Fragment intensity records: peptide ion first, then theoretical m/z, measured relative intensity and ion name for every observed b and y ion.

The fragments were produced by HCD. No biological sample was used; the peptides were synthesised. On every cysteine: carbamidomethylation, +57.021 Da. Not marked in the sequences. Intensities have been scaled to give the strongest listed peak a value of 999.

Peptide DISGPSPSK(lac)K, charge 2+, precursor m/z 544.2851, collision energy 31
(859.452 999) (y8)
(229.118 643) (b2)
(531.314 606) (y4)
(147.113 588) (y1)
(772.420 502) (y7)
(715.398 440) (y6)
(347.229 334) (y2)
(430.230 305) (y8(2+))
(358.203 265) (y6(2+))
(316.150 199) (b3)
(386.714 108) (y7(2+))
(618.346 102) (y5)
(470.225 72) (b5)
(941.457 43) (b9)
(434.261 28) (y3)
(309.676 21) (y5(2+))

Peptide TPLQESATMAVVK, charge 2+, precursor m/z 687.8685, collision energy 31
(147.113 999) (y1)
(199.108 831) (b2)
(1063.545 802) (y10)
(312.192 783) (b3)
(637.345 769) (y12(2+))
(935.487 736) (y9)
(806.444 543) (y8)
(416.287 339) (y4)
(1176.629 279) (y11)
(468.247 249) (y9(2+))
(440.250 237) (b4)
(569.293 230) (b5)
(959.450 223) (b9)
(1129.556 200) (b11)
(345.250 183) (y3)
(719.412 168) (y7)
(547.327 116) (y5)
(1030.487 101) (b10)
(828.410 73) (b8)
(403.726 21) (y8(2+))
(1273.682 12) (y12)

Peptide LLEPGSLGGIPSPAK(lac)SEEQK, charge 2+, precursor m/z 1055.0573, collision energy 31
(1172.579 999) (y10)
(877.452 498) (y17(2+))
(1399.706 192) (y13)
(988.495 163) (y8)
(937.535 160) (b10)
(620.289 127) (y5)
(227.175 126) (b2)
(147.113 91) (y1)
(824.451 88) (b9)
(710.408 85) (b7)
(356.218 52) (b3)
(1342.685 46) (y12)
(597.324 41) (b6)
(1512.790 38) (y14)
(1753.897 36) (y17)
(510.292 35) (b5)
(1075.527 33) (y9)
(1285.663 25) (y11)
(767.430 24) (b8)
(404.214 22) (y3)
(533.257 22) (y4)
(275.171 20) (y2)
(586.793 16) (y10(2+))
(998.515 12) (y19(2+))
(1034.588 10) (b11)
(1656.844 7) (y16)
(941.973 7) (y18(2+))
(891.442 6) (y7)
(1599.822 4) (y15)
(671.846 4) (y12(2+))
(800.415 3) (y15(2+))
(1121.620 2) (b12)
(1489.826 1) (b15)

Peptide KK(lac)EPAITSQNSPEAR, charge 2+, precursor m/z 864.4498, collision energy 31
(1270.639 999) (y12)
(401.196 816) (y7(2+))
(458.261 704) (b3)
(800.402 559) (y14(2+))
(989.465 422) (y9)
(1399.681 343) (y13)
(329.218 282) (b2)
(472.251 230) (y4)
(246.156 226) (y2)
(888.417 187) (y8)
(1102.549 165) (y10)
(175.119 124) (y1)
(1173.586 67) (y11)
(1599.797 65) (y14)
(635.823 62) (y12(2+))
(739.435 52) (b6)
(1055.573 31) (b9)
(840.483 28) (b7)
(1256.648 23) (b11)
(555.314 18) (b4)
(1482.743 15) (b13)
(927.515 7) (b8)
(1353.701 6) (b12)

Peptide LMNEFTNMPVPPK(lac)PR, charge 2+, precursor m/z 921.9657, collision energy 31
(666.393 999) (y5)
(175.119 791) (y1)
(862.515 724) (y7)
(359.175 297) (b3)
(272.172 268) (y2)
(993.555 213) (y8)
(1107.598 167) (y9)
(865.424 164) (y14(2+))
(1208.646 158) (y10)
(1355.714 139) (y11)
(635.286 131) (b5)
(245.132 130) (b2)
(569.341 118) (y4)
(981.417 99) (b8)
(799.903 98) (y13(2+))
(850.376 54) (b7)
(678.361 49) (y11(2+))
(488.217 47) (b4)
(742.882 29) (y12(2+))
(497.281 27) (y8(2+))
(765.462 25) (y6)
(1484.757 16) (y12)
(736.333 15) (b6)
(554.303 10) (y9(2+))

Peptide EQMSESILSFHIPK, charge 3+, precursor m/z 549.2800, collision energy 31
(244.166 999) (y2)
(728.409 572) (y6)
(841.493 457) (y7)
(629.346 268) (y11(2+))
(258.108 264) (b2)
(147.113 229) (y1)
(421.250 166) (y7(2+))
(357.250 164) (y3)
(641.377 155) (y5)
(521.308 133) (y9(2+))
(1041.609 104) (y9)
(494.309 84) (y4)
(694.866 82) (y12(2+))
(364.708 80) (y6(2+))
(585.830 69) (y10(2+))
(1257.684 57) (y11)
(477.792 56) (y8(2+))
(954.577 51) (y8)
(1170.652 34) (y10)
(247.658 31) (y4(2+))
(389.149 28) (b3)
(321.192 26) (y5(2+))
(692.256 25) (b6)
(476.181 25) (b4)
(605.224 19) (b5)
(645.295 6) (b11(2+))

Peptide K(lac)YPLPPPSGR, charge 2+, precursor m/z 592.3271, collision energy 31
(820.468 999) (y8)
(336.192 959) (b5(2+))
(305.669 812) (y6(2+))
(610.331 798) (y6)
(364.187 329) (b2)
(175.119 268) (y1)
(574.324 205) (b4)
(513.278 177) (y5)
(461.239 150) (b3)
(416.225 82) (y4)
(723.415 60) (y7)
(257.143 49) (y5(2+))
(433.245 23) (b7(2+))
(410.737 11) (y8(2+))
(476.761 7) (b8(2+))
(768.429 3) (b6)

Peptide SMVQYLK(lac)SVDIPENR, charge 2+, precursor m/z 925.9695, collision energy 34
(515.257 999) (y4)
(628.341 639) (y5)
(929.469 504) (y8)
(1129.585 433) (y9)
(175.119 410) (y1)
(219.080 351) (b2)
(1242.669 326) (y10)
(289.162 238) (y2)
(1405.732 214) (y11)
(318.148 194) (b3)
(743.368 182) (y6)
(842.437 124) (y7)
(609.270 69) (b5)
(1533.791 62) (y12)
(446.207 58) (b4)
(1108.571 36) (b9)

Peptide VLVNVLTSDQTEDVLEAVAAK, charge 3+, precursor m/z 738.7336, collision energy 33
(701.419 999) (y7)
(213.160 936) (b2)
(915.515 808) (y9)
(588.335 671) (y6)
(426.271 666) (b4)
(147.113 572) (y1)
(459.293 536) (y5)
(1044.557 532) (y10)
(525.340 490) (b5)
(289.187 440) (y3)
(738.365 410) (y14(2+))
(1145.605 355) (y11)
(800.488 348) (y8)
(218.150 288) (y2)
(638.424 271) (b6)
(388.255 206) (y4)
(312.228 153) (b3)
(941.530 117) (b9)
(739.471 106) (b7)

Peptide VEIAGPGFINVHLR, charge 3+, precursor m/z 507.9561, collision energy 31
(229.118 999) (b2)
(526.804 619) (y9(2+))
(638.373 410) (y5)
(555.314 405) (y10(2+))
(175.119 343) (y1)
(955.547 311) (y8)
(751.457 276) (y6)
(425.262 250) (y3)
(590.833 183) (y11(2+))
(288.203 128) (y2)
(898.526 115) (y7)
(478.277 114) (y8(2+))
(342.202 111) (b3)
(524.330 100) (y4)
(449.767 92) (y7(2+))
(470.261 73) (b5)
(1052.600 60) (y9)
(376.232 55) (y6(2+))
(1109.621 54) (y10)
(647.375 52) (y12(2+))
(711.896 30) (y13(2+))
(1180.659 26) (y11)
(674.375 24) (b13(2+))
(567.314 24) (b6)
(319.690 15) (y5(2+))

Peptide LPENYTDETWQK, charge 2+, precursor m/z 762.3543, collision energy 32
(907.416 999) (y7)
(147.113 962) (y1)
(705.812 778) (y11(2+))
(1184.522 643) (y9)
(275.171 452) (y2)
(806.368 430) (y6)
(461.251 371) (y3)
(340.187 334) (b3)
(1313.564 329) (y10)
(1070.479 328) (y8)
(211.144 304) (b2)
(562.298 284) (y4)
(454.230 136) (b4)
(718.341 133) (b6)
(617.293 112) (b5)
(691.341 100) (y5)
(833.368 86) (b7)
(1410.617 66) (y11)
(962.410 51) (b8)
(1377.596 46) (b11)